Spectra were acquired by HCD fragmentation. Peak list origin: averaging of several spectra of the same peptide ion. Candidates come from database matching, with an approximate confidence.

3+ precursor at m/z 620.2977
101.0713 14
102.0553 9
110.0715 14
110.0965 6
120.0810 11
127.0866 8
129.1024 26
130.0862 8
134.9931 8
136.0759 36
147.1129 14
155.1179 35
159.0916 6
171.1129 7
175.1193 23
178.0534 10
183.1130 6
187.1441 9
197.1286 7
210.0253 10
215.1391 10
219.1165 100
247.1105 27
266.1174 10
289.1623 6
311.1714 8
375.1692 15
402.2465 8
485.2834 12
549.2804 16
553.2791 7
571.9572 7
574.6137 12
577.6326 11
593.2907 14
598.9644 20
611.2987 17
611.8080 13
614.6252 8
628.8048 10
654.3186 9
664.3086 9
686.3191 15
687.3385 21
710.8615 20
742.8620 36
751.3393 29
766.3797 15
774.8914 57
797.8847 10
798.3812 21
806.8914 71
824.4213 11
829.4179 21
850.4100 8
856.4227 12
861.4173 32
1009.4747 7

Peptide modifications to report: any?
The answer is yes: oxidation on M1 and oxidation on M12.

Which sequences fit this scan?
M[Oxidation]VQLDRYSVSDM[Oxidation]INR (very strong, 99%)

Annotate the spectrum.
101.07 = imm(Q) | 136.08 = imm(Y) | 175.12 = y1 | 183.11 = b2-CH4SO | 219.12 = a2 | 247.11 = b2 | 289.16 = y2 | 311.17 = b3-CH4SO | 375.17 = b3 | 402.25 = y3 | 485.28 = y4-CH4SO | 549.28 = y4 | 598.96 = parent-CH4SO 3+ | 614.63 = parent-NH3 3+ | 628.80 = y10 2+ | 654.32 = y11-CH4SO 2+ | 664.31 = y5 | 686.32 = y11 2+ | 687.34 = y6-CH4SO | 710.86 = y12-CH4SO 2+ | 742.86 = y12 2+ | 751.34 = y6 | 774.89 = y13-CH4SO 2+ | 797.88 = y13-H2O 2+ | 798.38 = y13-NH3 2+ | 806.89 = y13 2+ | 824.42 = y14-CH4SO 2+ | 850.41 = y7 | 856.42 = y14 2+ | 1009.47 = b8

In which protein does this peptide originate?
ATP-dependent 6-phosphofructokinase isozyme 1 (pfkA, P0A796), residues 50 to 64.

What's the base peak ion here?
You are looking at a2 at m/z 219.1165, which corresponds to the first 2 residues (MV), charge 1+, minus CO.